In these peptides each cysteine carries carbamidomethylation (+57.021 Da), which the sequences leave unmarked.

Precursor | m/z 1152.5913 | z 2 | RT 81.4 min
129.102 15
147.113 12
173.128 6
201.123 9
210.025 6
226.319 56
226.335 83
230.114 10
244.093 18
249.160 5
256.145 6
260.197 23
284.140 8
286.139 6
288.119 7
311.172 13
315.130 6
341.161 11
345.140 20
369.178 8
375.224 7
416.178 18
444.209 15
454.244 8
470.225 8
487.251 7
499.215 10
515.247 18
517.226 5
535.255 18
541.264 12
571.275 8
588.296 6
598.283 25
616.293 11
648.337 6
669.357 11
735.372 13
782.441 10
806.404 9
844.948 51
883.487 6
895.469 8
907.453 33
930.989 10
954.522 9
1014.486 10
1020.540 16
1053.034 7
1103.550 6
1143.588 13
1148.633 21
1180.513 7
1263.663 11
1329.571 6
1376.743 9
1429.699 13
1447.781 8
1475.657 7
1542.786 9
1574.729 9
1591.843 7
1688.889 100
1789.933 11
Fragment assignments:
147.113 → y1+ +K
260.197 → y2+ +L
375.224 → y3+ +D
535.255 → y4+ +C
648.337 → y5+ +L
735.372 → y6+ +S
806.404 → y7+ +A
907.453 → y8+ +T
1020.540 → y9+ +I
1148.633 → y10+ +K
1263.663 → y11+ +D
1376.743 → y12+ +L
1447.781 → y13+ +A
1591.843 → y15+ +GS
1688.889 → y16+ +P
844.948 → y16++
1789.933 → y17+ +T
895.469 → y17++
930.989 → y18++ +A
201.123 → b2+ +VT
444.209 → b4+ +QD
515.247 → b5+ +A
616.293 → b6+ +T
129.102 → y1-H2O+
311.172 → b3-H2O+
598.283 → b6-H2O+
1014.486 → b20-NH3++
173.128 → a2+
487.251 → a5+
588.296 → a6+
1143.588 → parent-H2O++
230.114 → internal TQ
244.093 → internal QD
288.119 → internal DAT
315.130 → internal QDA
345.140 → internal TQD
416.178 → internal TQDA
541.264 → internal PGSALD
Peptide matches:
1. VTQDATPGSALDKITASLCDLK	0.99
Formula: C97H166N26O36S | Theoretical neutral mass: 2303.1679 Da | Precursor error: +0.1 ppm | Explained intensity: 65% | Bond coverage: 18 of 21 | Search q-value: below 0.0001

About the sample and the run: Source species: Rattus norvegicus. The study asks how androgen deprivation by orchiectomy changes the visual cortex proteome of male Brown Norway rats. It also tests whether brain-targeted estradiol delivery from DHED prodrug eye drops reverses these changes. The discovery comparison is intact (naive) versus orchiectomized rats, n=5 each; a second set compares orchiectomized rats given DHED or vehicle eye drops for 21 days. Experimental condition: strain: Brown Norway; material: visual cortex. Protein cleavage by trypsin. Spectra from Orbitrap Exploris 480.